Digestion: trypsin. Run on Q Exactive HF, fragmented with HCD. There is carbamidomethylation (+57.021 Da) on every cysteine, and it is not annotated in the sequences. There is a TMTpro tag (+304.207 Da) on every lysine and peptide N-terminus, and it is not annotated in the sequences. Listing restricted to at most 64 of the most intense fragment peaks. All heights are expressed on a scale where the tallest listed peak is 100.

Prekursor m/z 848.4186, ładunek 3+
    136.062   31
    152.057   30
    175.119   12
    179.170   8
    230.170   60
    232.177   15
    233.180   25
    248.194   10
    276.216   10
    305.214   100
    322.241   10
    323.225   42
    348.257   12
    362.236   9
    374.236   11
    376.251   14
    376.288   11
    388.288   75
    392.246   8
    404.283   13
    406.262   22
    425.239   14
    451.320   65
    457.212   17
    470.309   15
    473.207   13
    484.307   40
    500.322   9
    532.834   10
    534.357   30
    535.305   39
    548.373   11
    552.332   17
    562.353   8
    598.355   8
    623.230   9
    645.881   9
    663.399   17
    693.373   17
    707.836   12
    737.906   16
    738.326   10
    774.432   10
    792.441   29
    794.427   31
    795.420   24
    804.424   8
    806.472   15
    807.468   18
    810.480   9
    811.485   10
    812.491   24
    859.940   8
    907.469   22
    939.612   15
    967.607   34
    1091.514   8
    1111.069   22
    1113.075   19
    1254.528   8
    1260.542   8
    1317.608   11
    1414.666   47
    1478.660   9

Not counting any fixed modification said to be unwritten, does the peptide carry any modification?
Yes, this peptide carries phosphorylation on S7 and oxidation on M12.

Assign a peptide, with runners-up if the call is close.
TEKPPES[+79.9663]DDEEM[+15.9949]K (0.99)

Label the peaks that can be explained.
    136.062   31 n/a
    152.057   30 n/a
    175.119   12 n/a
    179.170   8 n/a
    230.170   60 n/a
    232.177   15 n/a
    233.180   25 n/a
    248.194   10 n/a
    276.216   10 n/a
    305.214   100 whole tag
    322.241   10 n/a
    323.225   42 n/a
    348.257   12 n/a
    362.236   9 n/a
    374.236   11 n/a
    376.251   14 n/a
    376.288   11 n/a
    388.288   75 n/a
    392.246   8 n/a
    404.283   13 n/a
    406.262   22 b1
    425.239   14 n/a
    451.320   65 y1
    457.212   17 n/a
    470.309   15 n/a
    473.207   13 n/a
    484.307   40 b3^2
    500.322   9 n/a
    532.834   10 b4^2
    534.357   30 y2-64
    535.305   39 b2
    548.373   11 n/a
    552.332   17 n/a
    562.353   8 n/a
    598.355   8 y2
    623.230   9 n/a
    645.881   9 b6^2
    663.399   17 y3-64
    693.373   17 n/a
    707.836   12 n/a
    737.906   16 b8-98^2
    738.326   10 n/a
    774.432   10 n/a
    792.441   29 y4-64
    794.427   31 n/a
    795.420   24 b9-98^2
    804.424   8 n/a
    806.472   15 n/a
    807.468   18 n/a
    810.480   9 n/a
    811.485   10 n/a
    812.491   24 n/a
    859.940   8 b10-98^2
    907.469   22 y5-64
    939.612   15 a3
    967.607   34 b3
    1091.514   8 n/a
    1111.069   22 n/a
    1113.075   19 n/a
    1254.528   8 n/a
    1260.542   8 n/a
    1317.608   11 n/a
    1414.666   47 n/a
    1478.660   9 y10-98

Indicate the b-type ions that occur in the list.
b1, b2, b3, b4 and b6.